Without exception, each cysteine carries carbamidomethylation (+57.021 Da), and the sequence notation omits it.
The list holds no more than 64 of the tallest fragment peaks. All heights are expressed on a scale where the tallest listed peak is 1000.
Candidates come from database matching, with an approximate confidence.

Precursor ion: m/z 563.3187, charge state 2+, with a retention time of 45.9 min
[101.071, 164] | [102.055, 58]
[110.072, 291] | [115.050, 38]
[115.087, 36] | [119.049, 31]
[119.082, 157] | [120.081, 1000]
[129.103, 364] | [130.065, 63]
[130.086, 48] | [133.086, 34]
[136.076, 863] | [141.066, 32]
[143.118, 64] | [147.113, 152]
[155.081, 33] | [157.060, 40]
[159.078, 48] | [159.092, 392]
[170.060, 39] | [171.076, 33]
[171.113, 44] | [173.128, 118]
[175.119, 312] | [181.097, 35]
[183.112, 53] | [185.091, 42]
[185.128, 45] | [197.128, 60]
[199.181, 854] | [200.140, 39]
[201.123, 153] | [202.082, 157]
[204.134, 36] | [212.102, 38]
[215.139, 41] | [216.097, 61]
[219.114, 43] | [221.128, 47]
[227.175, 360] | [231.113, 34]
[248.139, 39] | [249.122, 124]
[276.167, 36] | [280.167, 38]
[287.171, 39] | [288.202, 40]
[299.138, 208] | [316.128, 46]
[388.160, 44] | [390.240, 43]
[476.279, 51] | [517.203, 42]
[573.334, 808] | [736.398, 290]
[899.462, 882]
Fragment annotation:
175.119  y1
276.167  y2
476.279  y4
573.334  y5
287.171  y5^2
736.398  y6
899.462  y7
227.175  b2
390.240  b3
199.181  a2
173.128  TV-CO internal
183.112  TV-H2O internal
201.123  TV internal
136.076  immonium Y
Peptide candidates:
* LIYYPTVTR (confidence 0.99)
Modifications: none; Monoisotopic mass: 1124.6230 Da; Precursor mass error: -0.1 ppm; Bond coverage: 6 of 8; Order not shown by the fragments: T6-V7

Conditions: Proteins were cut into peptides with trypsin. Instrument: Q Exactive HF; fragmentation: HCD.